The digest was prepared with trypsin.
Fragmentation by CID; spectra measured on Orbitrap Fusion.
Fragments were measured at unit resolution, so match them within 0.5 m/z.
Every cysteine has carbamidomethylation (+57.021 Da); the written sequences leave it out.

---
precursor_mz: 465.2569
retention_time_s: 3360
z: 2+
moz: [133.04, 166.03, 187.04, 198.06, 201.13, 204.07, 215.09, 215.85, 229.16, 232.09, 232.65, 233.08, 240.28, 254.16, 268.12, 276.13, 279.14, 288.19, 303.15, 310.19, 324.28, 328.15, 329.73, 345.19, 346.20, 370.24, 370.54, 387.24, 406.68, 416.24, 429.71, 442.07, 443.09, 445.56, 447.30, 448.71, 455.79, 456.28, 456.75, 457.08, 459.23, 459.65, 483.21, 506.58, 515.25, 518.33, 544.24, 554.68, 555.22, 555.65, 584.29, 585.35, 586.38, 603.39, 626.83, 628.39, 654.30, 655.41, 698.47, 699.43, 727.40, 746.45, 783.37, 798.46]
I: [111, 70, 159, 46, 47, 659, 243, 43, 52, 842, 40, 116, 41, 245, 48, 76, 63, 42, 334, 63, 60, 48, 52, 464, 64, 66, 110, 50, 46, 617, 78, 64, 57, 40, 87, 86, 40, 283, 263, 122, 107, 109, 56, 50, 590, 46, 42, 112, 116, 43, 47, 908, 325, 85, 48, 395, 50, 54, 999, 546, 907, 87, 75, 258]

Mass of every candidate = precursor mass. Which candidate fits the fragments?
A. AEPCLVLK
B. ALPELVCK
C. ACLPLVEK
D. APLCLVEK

The answer is ACLPLVEK, option C. How many b and y ions does each candidate match? 3 for A, 4 for B, 10 for C and 7 for D.

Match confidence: very high, 99%
Interpreted peaks: 276.13 is y2, 585.35 is y5, 698.47 is y6, 429.71 is y7^2, 232.09 is b2, 345.19 is b3, 555.22 is b5, 654.30 is b6, 783.37 is b7, 215.09 is b2-17, 204.07 is a2, 456.28 is precursor-18^2, 586.38 is y5 isotope, 699.43 is y6 isotope